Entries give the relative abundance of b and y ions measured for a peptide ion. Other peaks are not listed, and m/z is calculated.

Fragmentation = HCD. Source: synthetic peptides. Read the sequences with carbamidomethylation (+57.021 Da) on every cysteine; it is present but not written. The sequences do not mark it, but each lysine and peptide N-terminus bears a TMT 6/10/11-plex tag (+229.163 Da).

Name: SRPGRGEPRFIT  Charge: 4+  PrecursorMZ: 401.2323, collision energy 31
633.372: 100 (y5); 565.309: 90 (y10 2+)
323.852: 87 (b7 3+); 120.066: 81 (y1)
237.155: 71 (b2 2+); 408.237: 58 (b9 3+)
457.260: 39 (b10 3+); 261.831: 16 (b5 3+)
392.243: 16 (b5 2+); 356.203: 13 (b8 3+)
485.275: 13 (b7 2+); 533.801: 13 (b8 2+)
819.436: 13 (y7); 494.955: 10 (b11 3+)
280.838: 6 (b6 3+); 317.202: 6 (b1)
516.783: 6 (y9 2+)

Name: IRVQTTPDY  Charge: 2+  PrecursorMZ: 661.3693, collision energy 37
570.832: 100 (b8 2+); 394.161: 57 (y3)
464.793: 28 (b6 2+); 297.108: 24 (y2)
928.578: 24 (b6); 414.269: 13 (b5 2+)
1140.657: 13 (b8); 363.745: 12 (b4 2+)
343.254: 11 (b1); 499.355: 11 (b2)
598.424: 11 (b3); 726.482: 9 (b4)
827.530: 9 (b5); 182.081: 8 (y1)
495.209: 7 (y4); 979.484: 6 (y8)
513.319: 4 (b7 2+)

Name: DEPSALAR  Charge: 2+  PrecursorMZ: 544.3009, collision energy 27
474.240: 100 (b2); 175.119: 92 (y1)
614.362: 92 (y6); 345.197: 64 (b1)
913.483: 45 (b7); 743.405: 42 (y7)
729.362: 41 (b5); 842.446: 38 (b6)
658.325: 10 (b4); 359.240: 7 (y3)

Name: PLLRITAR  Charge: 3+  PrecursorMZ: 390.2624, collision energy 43
175.119: 100 (y1); 440.307: 58 (b2)
347.204: 26 (y3); 460.288: 25 (y4)
355.250: 16 (b4 2+); 246.156: 11 (y2)
553.391: 10 (b3); 327.223: 5 (b1)
365.240: 4 (y6 2+); 421.782: 4 (y7 2+)
462.316: 4 (b6 2+); 308.698: 2 (y5 2+)

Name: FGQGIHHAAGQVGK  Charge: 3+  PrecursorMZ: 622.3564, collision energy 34
503.775: 100 (b7 2+); 539.293: 95 (b8 2+)
869.483: 93 (b6); 788.483: 90 (y6)
433.297: 87 (y2); 732.424: 74 (b5)
859.520: 71 (y7); 717.446: 70 (y5)
435.245: 63 (b6 2+); 498.793: 56 (y8 2+)
532.366: 51 (y3); 574.812: 40 (b9 2+)
619.340: 40 (b4); 667.352: 30 (b11 2+)
603.323: 23 (b10 2+); 376.276: 20 (y1)
660.424: 18 (y4); 567.323: 13 (y9 2+)
562.319: 11 (b3); 716.886: 9 (b12 2+)
996.579: 8 (y8); 377.239: 7 (b1)
744.915: 3 (y13 2+); 1006.542: 3 (b7)
652.375: 2 (y11 2+)

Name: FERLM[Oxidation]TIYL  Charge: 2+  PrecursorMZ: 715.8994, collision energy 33
295.165: 100 (y2); 650.352: 92 (b8 2+)
568.820: 85 (b7 2+); 512.278: 38 (b6 2+)
662.382: 23 (b3); 461.755: 15 (b5 2+)
506.281: 15 (b2); 132.102: 8 (y1)
377.239: 8 (b1); 1136.634: 8 (b7)

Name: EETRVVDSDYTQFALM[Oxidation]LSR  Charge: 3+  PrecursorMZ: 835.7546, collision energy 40
630.817: 100 (b9 2+); 529.788: 78 (b7 2+)
826.902: 61 (b12 2+); 175.119: 43 (y1)
900.436: 31 (b13 2+); 935.955: 28 (b14 2+)
373.206: 25 (b4 2+); 488.255: 24 (b2)
359.213: 21 (b1); 762.873: 20 (b11 2+)
712.349: 19 (b10 2+); 1260.627: 13 (b9)
375.235: 12 (y3); 1058.568: 10 (b7)
262.151: 9 (y2); 589.303: 8 (b3)
472.274: 7 (b6 2+); 992.497: 6 (b15 2+)
422.740: 5 (b5 2+); 573.304: 5 (b8 2+)
706.392: 5 (y6); 1122.556: 4 (b17 2+)
1245.630: 4 (y10); 522.270: 3 (y4)
635.354: 3 (y5); 745.404: 3 (b4)
943.541: 3 (b6); 1423.690: 3 (b10)
1524.738: 3 (b11); 853.460: 2 (y7)

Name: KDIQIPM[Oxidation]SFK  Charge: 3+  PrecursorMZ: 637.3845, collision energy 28
528.845: 100 (b5 2+); 427.736: 56 (y5 2+)
472.302: 49 (b4 2+); 351.731: 22 (b2 2+)
854.464: 21 (y5); 610.376: 13 (y3)
1056.682: 9 (b5); 408.273: 7 (b3 2+)
484.278: 5 (y6 2+); 650.889: 5 (b7 2+)
943.598: 5 (b4); 376.276: 4 (y1)
523.344: 4 (y2); 577.371: 4 (b6 2+)
694.405: 2 (b8 2+); 757.412: 2 (y4)
967.548: 1 (y6); 1208.691: 1 (y8)

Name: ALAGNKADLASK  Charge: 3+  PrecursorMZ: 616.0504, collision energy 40
600.361: 100 (b8 2+); 647.429: 58 (y4)
301.207: 54 (b1); 414.291: 35 (b2)
463.308: 34 (y2); 534.345: 29 (y3)
485.328: 21 (b3); 376.276: 20 (y1)
716.930: 18 (y10 2+); 681.411: 16 (y9 2+)
656.903: 15 (b9 2+); 773.472: 15 (y11 2+)
762.456: 14 (y5); 833.493: 14 (y6)
507.329: 11 (b6 2+); 542.350: 11 (b4)
692.422: 11 (b10 2+); 656.393: 8 (b5)
542.848: 7 (b7 2+); 595.879: 6 (y7 2+)
735.938: 4 (b11 2+); 652.901: 3 (y8 2+)
1199.715: 3 (b8); 1312.799: 2 (b9)

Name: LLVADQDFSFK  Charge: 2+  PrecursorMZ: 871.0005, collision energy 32
456.338: 100 (b2); 555.407: 93 (b3)
741.471: 92 (b5); 343.254: 91 (b1)
757.445: 85 (y4); 1186.594: 73 (y8)
376.276: 68 (y1); 1000.530: 68 (y6)
984.556: 64 (b7); 1285.663: 45 (y9)
1398.747: 44 (y10); 626.444: 37 (b4)
1115.557: 36 (y7); 610.376: 29 (y3)
523.344: 28 (y2); 872.472: 24 (y5)
1131.625: 15 (b8); 869.529: 12 (b6)
1218.657: 12 (b9); 1365.725: 11 (b10)
699.877: 2 (y10 2+)

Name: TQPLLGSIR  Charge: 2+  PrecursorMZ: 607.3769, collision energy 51
459.276: 100 (b2); 175.119: 60 (y1)
331.218: 40 (b1); 669.413: 17 (b4)
556.329: 8 (b3); 755.477: 8 (y7)
432.257: 7 (y4); 288.203: 6 (y2)
545.341: 5 (y5); 375.235: 4 (y3)
782.497: 3 (b5); 442.272: 2 (y8 2+)
658.425: 2 (y6); 839.519: 2 (b6)

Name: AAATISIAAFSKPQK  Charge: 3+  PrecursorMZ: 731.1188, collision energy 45
601.387: 100 (y3); 544.329: 79 (b4)
443.282: 58 (b3); 744.445: 55 (b6)
301.207: 54 (b1); 372.244: 53 (b2)
376.276: 46 (y1); 657.413: 32 (b5)
928.567: 19 (b8); 504.334: 13 (y2)
999.604: 11 (b9); 857.529: 10 (b7)
958.645: 5 (y4); 1045.677: 5 (y5)
1192.745: 4 (y6); 479.826: 3 (y4 2+)
523.342: 3 (y5 2+); 1146.672: 3 (b10)
1263.782: 3 (y7); 1334.820: 3 (y8)
596.876: 2 (y6 2+); 632.395: 2 (y7 2+)
667.913: 2 (y8 2+); 910.556: 1 (y13 2+)
1233.704: 1 (b11); 1534.936: 1 (y10)

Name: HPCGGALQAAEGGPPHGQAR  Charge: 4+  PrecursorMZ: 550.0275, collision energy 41
367.229: 100 (b1); 369.681: 78 (b5 2+)
405.200: 72 (b6 2+); 665.348: 54 (y6)
381.704: 42 (y7 2+); 431.236: 37 (y4)
876.443: 31 (y9); 809.393: 28 (b6)
762.401: 24 (y7); 568.295: 21 (y5)
438.725: 19 (y9 2+); 525.771: 19 (b8 2+)
461.742: 15 (b7 2+); 341.171: 14 (b4 2+)
284.651: 13 (y5 2+); 333.178: 12 (y6 2+)
738.355: 12 (b5); 538.765: 11 (y11 2+)
819.422: 11 (y8); 1005.486: 11 (y10)
175.119: 10 (y1); 312.660: 10 (b3 2+)
561.290: 10 (b9 2+); 922.477: 10 (b7)
410.215: 9 (y8 2+); 1076.523: 9 (y11)
503.247: 7 (y10 2+); 1147.560: 6 (y12)
246.156: 5 (y2); 374.215: 5 (y3)
574.284: 5 (y12 2+); 624.313: 3 (b3)
184.118: 2 (b1 2+); 464.282: 2 (b2)
681.334: 2 (b4); 232.645: 1 (b2 2+)
1275.619: 1 (y13)

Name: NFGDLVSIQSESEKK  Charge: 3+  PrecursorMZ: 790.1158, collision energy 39
663.330: 100 (b4); 344.213: 62 (b1)
776.414: 46 (b5); 376.276: 40 (y1)
475.308: 28 (y4 2+); 367.270: 26 (y2 2+)
875.482: 24 (b6); 491.282: 18 (b2)
962.514: 18 (b7); 747.432: 13 (y9 2+)
583.345: 12 (y6 2+); 1165.683: 12 (y6)
733.534: 11 (y2); 949.608: 11 (y4)
548.303: 10 (b3); 647.374: 10 (y7 2+)
853.509: 9 (y11 2+); 539.829: 7 (y5 2+)
1293.741: 7 (y7); 431.792: 5 (y3 2+)
703.916: 5 (y8 2+); 796.967: 5 (y10 2+)
1078.651: 5 (y5); 862.576: 4 (y3)
939.533: 4 (y13 2+); 1075.599: 4 (b8)
1493.858: 4 (y9); 997.036: 3 (b14 2+)
1013.067: 3 (y14 2+); 1203.657: 3 (b9)
1406.826: 2 (y8); 911.022: 1 (y12 2+)
1290.689: 1 (b10); 1419.732: 1 (b11)